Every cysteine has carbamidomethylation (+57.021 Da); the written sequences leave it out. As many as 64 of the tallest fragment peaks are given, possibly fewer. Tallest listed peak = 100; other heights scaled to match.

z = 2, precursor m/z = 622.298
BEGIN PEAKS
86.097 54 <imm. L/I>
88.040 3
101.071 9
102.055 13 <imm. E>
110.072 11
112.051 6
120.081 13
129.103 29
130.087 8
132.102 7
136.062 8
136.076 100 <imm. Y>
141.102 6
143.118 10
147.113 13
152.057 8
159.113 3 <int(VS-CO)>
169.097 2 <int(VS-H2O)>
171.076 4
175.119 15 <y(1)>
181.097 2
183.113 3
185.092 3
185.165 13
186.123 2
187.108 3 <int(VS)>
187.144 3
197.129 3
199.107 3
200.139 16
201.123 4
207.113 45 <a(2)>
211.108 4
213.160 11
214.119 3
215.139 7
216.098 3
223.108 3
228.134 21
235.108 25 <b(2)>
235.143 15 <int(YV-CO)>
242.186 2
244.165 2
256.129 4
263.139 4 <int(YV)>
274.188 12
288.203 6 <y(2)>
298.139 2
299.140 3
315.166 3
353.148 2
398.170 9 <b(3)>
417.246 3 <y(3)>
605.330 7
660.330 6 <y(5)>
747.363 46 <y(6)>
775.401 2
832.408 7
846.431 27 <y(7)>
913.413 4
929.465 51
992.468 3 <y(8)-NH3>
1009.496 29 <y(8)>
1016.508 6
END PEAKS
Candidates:
  AYYVSNEELR, 0.99
Mods: none
Chemical formula: C55H82N14O19
Share of listed intensity explained: 54%
Taxon: Mus musculus

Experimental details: The biological source of the sample is Mus musculus. Sample conditions: strain: NOD; material: pancreatic islets. Proteolytic enzyme: trypsin. Acquired on timsTOF. Peaks come from MaxQuant's processed lists, in which most multiply charged fragments are given as 1+.